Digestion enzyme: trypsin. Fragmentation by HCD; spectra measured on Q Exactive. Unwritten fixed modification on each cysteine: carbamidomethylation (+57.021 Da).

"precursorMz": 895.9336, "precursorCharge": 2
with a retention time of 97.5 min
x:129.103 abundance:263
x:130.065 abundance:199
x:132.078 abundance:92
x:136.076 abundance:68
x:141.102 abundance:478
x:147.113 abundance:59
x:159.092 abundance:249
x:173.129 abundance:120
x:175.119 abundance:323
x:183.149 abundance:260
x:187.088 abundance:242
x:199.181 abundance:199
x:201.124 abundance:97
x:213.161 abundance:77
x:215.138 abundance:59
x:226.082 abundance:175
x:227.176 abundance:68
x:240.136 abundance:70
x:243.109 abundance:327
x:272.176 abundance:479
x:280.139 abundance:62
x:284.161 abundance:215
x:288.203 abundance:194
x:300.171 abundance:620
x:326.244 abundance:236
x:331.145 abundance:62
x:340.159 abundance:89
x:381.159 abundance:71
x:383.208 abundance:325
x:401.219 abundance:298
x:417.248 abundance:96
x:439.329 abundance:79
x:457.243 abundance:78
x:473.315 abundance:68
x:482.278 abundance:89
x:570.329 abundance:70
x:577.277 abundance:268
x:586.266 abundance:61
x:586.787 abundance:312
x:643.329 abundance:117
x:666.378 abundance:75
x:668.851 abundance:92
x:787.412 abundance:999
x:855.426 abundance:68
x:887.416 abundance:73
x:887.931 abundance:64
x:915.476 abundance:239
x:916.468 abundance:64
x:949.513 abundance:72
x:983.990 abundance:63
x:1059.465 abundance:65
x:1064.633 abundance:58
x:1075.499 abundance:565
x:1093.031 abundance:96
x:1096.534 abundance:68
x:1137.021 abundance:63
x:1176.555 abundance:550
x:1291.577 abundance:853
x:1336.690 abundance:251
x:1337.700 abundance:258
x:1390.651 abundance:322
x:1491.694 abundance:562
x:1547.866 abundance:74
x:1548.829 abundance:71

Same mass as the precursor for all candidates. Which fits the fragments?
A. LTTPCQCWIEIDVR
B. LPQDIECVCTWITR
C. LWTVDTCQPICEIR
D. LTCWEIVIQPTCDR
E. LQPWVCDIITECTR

Option C. Counting the matched b and y ions gives 2 for A, 1 for B, 13 for C, 2 for D and 1 for E.

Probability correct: 99%
Fragment matches: imm W at 159.092, int. TV-CO at 173.129, y1 at 175.119, int. TV at 201.124, a2 at 272.176, y2 at 288.203, b2 at 300.171, b3-H2O at 383.208, b3 at 401.219, y3 at 417.248, b4-H2O at 482.278, y4 at 577.277, y6 at 787.412, precursor-NH3²⁺ at 887.416, y7 at 915.476, y8 at 1075.499, y9 at 1176.555, y10 at 1291.577, y11 at 1390.651, y12 at 1491.694